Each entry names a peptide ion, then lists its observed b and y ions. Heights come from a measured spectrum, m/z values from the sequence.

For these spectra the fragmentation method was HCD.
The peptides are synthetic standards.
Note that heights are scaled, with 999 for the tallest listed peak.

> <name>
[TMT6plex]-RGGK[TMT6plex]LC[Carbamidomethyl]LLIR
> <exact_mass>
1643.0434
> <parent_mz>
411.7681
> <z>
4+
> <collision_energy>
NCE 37
| m/z | Intensity | assignment |
| :-: | :-: | :-: |
| 175.119 | 999 | y1 |
| 193.639 | 90 | b1++ |
| 286.529 | 40 | b4+++ |
| 288.203 | 340 | y2 |
| 324.224 | 90 | b5+++ |
| 377.567 | 420 | b6+++ |
| 386.271 | 30 | b1 |
| 401.287 | 579 | y3 |
| 415.262 | 300 | b7+++ |
| 420.267 | 40 | y9+++ |
| 429.290 | 40 | b4++ |
| 452.957 | 290 | b8+++ |
| 485.832 | 80 | b5++ |
| 500.314 | 150 | b3 |
| 514.371 | 430 | y4 |
| 565.847 | 110 | b6++ |
| 622.389 | 210 | b7++ |
| 629.897 | 180 | y9++ |
| 674.402 | 400 | y5 |
| 678.931 | 90 | b8++ |
| 787.486 | 100 | y6 |

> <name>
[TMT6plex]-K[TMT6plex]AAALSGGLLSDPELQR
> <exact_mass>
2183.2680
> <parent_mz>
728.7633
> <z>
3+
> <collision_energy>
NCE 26
| m/z | Intensity | assignment |
| :-: | :-: | :-: |
| 175.119 | 20 | y1 |
| 365.255 | 30 | b3++ |
| 400.773 | 70 | b4++ |
| 416.262 | 30 | y3 |
| 457.315 | 130 | b5++ |
| 500.831 | 110 | b6++ |
| 529.342 | 60 | b7++ |
| 557.853 | 110 | b8++ |
| 614.395 | 300 | b9++ |
| 642.357 | 619 | y5 |
| 670.937 | 240 | b10++ |
| 714.453 | 90 | b11++ |
| 757.384 | 40 | y6 |
| 771.966 | 999 | b12++ |
| 800.539 | 10 | b4 |
| 844.416 | 130 | y7 |
| 885.014 | 40 | b14++ |
| 913.624 | 20 | b5 |
| 941.556 | 10 | b15++ |
| 957.500 | 90 | y8 |
| 1005.585 | 10 | b16++ |
| 1070.584 | 10 | y9 |
| 1114.698 | 10 | b8 |
| 1127.605 | 20 | y10 |
| 1184.627 | 40 | y11 |
| 1227.782 | 10 | b9 |
| 1271.659 | 40 | y12 |
| 1384.743 | 10 | y13 |

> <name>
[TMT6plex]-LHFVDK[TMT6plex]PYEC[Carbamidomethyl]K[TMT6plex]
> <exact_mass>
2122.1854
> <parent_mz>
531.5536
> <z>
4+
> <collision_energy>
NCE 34
| m/z | Intensity | assignment |
| :-: | :-: | :-: |
| 240.660 | 350 | b2++ |
| 268.657 | 70 | y2++ |
| 314.194 | 350 | b3++ |
| 343.254 | 260 | b1 |
| 363.729 | 110 | b4++ |
| 376.276 | 669 | y1 |
| 400.250 | 749 | b6+++ |
| 421.242 | 360 | b5++ |
| 432.601 | 120 | b7+++ |
| 463.236 | 320 | y5++ |
| 480.313 | 999 | b2 |
| 529.969 | 190 | b9+++ |
| 536.306 | 490 | y2 |
| 599.871 | 679 | b6++ |
| 627.382 | 190 | b3 |
| 641.865 | 410 | y6++ |
| 665.349 | 450 | y3 |
| 699.379 | 659 | y7++ |
| 748.913 | 500 | y8++ |
| 822.447 | 80 | y9++ |
| 828.412 | 250 | y4 |
| 841.477 | 130 | b5 |
| 925.465 | 330 | y5 |

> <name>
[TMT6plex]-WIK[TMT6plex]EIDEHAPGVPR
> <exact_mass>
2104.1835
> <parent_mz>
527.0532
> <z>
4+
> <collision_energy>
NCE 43
| m/z | Intensity | assignment |
| :-: | :-: | :-: |
| 175.119 | 130 | y1 |
| 263.161 | 220 | y5++ |
| 272.172 | 210 | y2 |
| 371.240 | 40 | y3 |
| 416.250 | 110 | b1 |
| 428.262 | 270 | y4 |
| 443.799 | 120 | b3++ |
| 503.954 | 30 | b8+++ |
| 508.321 | 300 | b4++ |
| 525.314 | 869 | y5 |
| 529.334 | 60 | b2 |
| 564.863 | 80 | b5++ |
| 596.352 | 150 | y6 |
| 622.376 | 999 | b6++ |
| 686.897 | 360 | b7++ |
| 733.410 | 10 | y7 |

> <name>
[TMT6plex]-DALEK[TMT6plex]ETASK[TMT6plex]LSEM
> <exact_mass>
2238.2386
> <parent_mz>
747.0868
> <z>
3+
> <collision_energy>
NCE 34
| m/z | Intensity | assignment |
| :-: | :-: | :-: |
| 345.197 | 999 | b1 |
| 416.234 | 333 | b2 |
| 529.318 | 333 | b3 |
| 572.834 | 666 | b6++ |
| 623.358 | 333 | b7++ |
| 658.361 | 666 | b4 |
| 791.450 | 333 | y10++ |
| 923.507 | 333 | y6 |
| 948.032 | 666 | y13++ |

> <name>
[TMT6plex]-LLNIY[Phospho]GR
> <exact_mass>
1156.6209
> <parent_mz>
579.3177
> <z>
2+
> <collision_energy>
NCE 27
| m/z | Intensity | assignment |
| :-: | :-: | :-: |
| 175.119 | 539 | y1 |
| 232.140 | 170 | y2 |
| 343.254 | 999 | b1 |
| 456.338 | 789 | b2 |
| 475.170 | 260 | y3 |
| 570.381 | 380 | b3 |
| 588.254 | 240 | y4 |
| 683.465 | 579 | b4 |
| 702.297 | 589 | y5 |
| 815.381 | 999 | y6 |
| 926.495 | 340 | b5 |
| 983.516 | 460 | b6 |

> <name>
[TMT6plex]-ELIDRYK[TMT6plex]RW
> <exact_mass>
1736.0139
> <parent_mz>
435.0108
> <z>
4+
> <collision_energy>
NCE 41
| m/z | Intensity | assignment |
| :-: | :-: | :-: |
| 205.097 | 50 | y1 |
| 346.545 | 50 | y5+++ |
| 359.213 | 999 | b1 |
| 359.732 | 10 | y3++ |
| 361.198 | 40 | y2 |
| 428.758 | 50 | b5++ |
| 441.263 | 120 | y4++ |
| 460.277 | 50 | y8+++ |
| 472.297 | 589 | b2 |
| 519.314 | 60 | y5++ |
| 585.381 | 80 | b3 |
| 633.369 | 20 | y7++ |
| 688.919 | 30 | b7++ |
| 689.911 | 20 | y8++ |
| 700.408 | 190 | b4 |
| 1019.572 | 20 | b6 |

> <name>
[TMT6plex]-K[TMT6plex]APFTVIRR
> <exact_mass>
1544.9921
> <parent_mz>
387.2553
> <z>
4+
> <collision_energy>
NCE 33
| m/z | Intensity | assignment |
| :-: | :-: | :-: |
| 175.119 | 539 | y1 |
| 222.656 | 50 | y3++ |
| 272.190 | 60 | y4++ |
| 294.218 | 170 | b1++ |
| 322.714 | 50 | y5++ |
| 329.736 | 999 | b2++ |
| 331.220 | 50 | y2 |
| 378.263 | 70 | b3++ |
| 396.248 | 20 | y6++ |
| 444.304 | 130 | y3 |
| 444.774 | 170 | y7++ |
| 451.797 | 549 | b4++ |
| 457.967 | 200 | b8+++ |
| 480.293 | 190 | y8++ |
| 502.321 | 440 | b5++ |
| 543.373 | 70 | y4 |
| 551.855 | 120 | b6++ |
| 608.397 | 50 | b7++ |
| 644.420 | 40 | y5 |
| 791.489 | 20 | y6 |

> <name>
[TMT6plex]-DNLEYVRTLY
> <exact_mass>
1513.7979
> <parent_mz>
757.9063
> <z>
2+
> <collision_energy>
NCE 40
| m/z | Intensity | assignment |
| :-: | :-: | :-: |
| 182.081 | 80 | y1 |
| 295.165 | 50 | y2 |
| 345.197 | 460 | b1 |
| 459.240 | 380 | b2 |
| 552.314 | 100 | y4 |
| 560.303 | 270 | b7++ |
| 572.324 | 340 | b3 |
| 610.827 | 60 | b8++ |
| 651.382 | 110 | y5 |
| 667.369 | 60 | b9++ |
| 701.367 | 999 | b4 |
| 814.446 | 210 | y6 |
| 864.430 | 519 | b5 |
| 943.488 | 80 | y7 |
| 963.498 | 150 | b6 |
| 1056.572 | 80 | y8 |
| 1170.615 | 290 | y9 |

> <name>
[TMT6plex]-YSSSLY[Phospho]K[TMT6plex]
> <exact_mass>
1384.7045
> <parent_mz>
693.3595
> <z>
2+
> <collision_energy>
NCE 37
| m/z | Intensity | assignment |
| :-: | :-: | :-: |
| 376.276 | 999 | y1 |
| 393.234 | 569 | b1 |
| 480.266 | 340 | b2 |
| 567.298 | 240 | b3 |
| 619.305 | 320 | y2 |
| 654.330 | 260 | b4 |
| 732.389 | 150 | y3 |
| 767.414 | 220 | b5 |
| 819.422 | 310 | y4 |
| 906.453 | 240 | y5 |
| 993.486 | 420 | y6 |

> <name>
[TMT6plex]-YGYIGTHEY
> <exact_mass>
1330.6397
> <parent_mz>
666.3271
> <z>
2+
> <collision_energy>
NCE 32
| m/z | Intensity | assignment |
| :-: | :-: | :-: |
| 182.081 | 30 | y1 |
| 393.234 | 70 | b1 |
| 448.183 | 150 | y3 |
| 450.255 | 110 | b2 |
| 511.269 | 190 | b7++ |
| 549.230 | 10 | y4 |
| 575.790 | 190 | b8++ |
| 606.252 | 40 | y5 |
| 613.318 | 490 | b3 |
| 719.336 | 20 | y6 |
| 726.402 | 290 | b4 |
| 783.424 | 589 | b5 |
| 884.472 | 999 | b6 |
| 939.421 | 20 | y8 |
| 1021.530 | 30 | b7 |

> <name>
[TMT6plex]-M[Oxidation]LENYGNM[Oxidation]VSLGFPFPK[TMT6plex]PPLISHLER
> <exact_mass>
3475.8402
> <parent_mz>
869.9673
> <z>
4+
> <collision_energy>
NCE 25
| m/z | Intensity | assignment |
| :-: | :-: | :-: |
| 587.352 | 130 | y13+++ |
| 619.332 | 43 | b3 |
| 636.375 | 43 | y14+++ |
| 733.375 | 87 | b4 |
| 758.464 | 174 | y11++ |
| 880.525 | 999 | y13++ |
| 896.439 | 87 | b5 |
| 953.460 | 87 | b6 |
| 954.059 | 174 | y14++ |
| 982.570 | 652 | y15++ |
| 1039.112 | 174 | y16++ |
| 1061.610 | 87 | y9 |
| 1067.503 | 130 | b7 |
| 1082.628 | 608 | y17++ |
| 1132.162 | 174 | y18++ |
| 1214.538 | 43 | b8 |
| 1313.607 | 43 | b9 |

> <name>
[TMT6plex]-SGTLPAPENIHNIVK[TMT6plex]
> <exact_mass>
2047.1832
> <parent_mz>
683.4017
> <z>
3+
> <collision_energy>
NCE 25
| m/z | Intensity | assignment |
| :-: | :-: | :-: |
| 317.202 | 40 | b1 |
| 374.224 | 10 | b2 |
| 376.276 | 400 | y1 |
| 420.269 | 999 | y5++ |
| 475.271 | 50 | b3 |
| 475.344 | 819 | y2 |
| 476.811 | 130 | y6++ |
| 533.832 | 250 | y7++ |
| 588.355 | 300 | b4 |
| 588.428 | 410 | y3 |
| 646.880 | 460 | y9++ |
| 673.867 | 839 | b11++ |
| 702.471 | 959 | y4 |
| 730.888 | 979 | b12++ |
| 756.445 | 629 | b6 |
| 787.430 | 699 | b13++ |
| 836.965 | 210 | b14++ |
| 839.530 | 470 | y5 |
| 866.501 | 30 | y14++ |
| 952.614 | 30 | y6 |
| 982.541 | 120 | b8 |
| 1066.657 | 20 | y7 |
| 1096.584 | 180 | b9 |
| 1195.700 | 10 | y8 |
| 1209.668 | 320 | b10 |
| 1292.752 | 20 | y9 |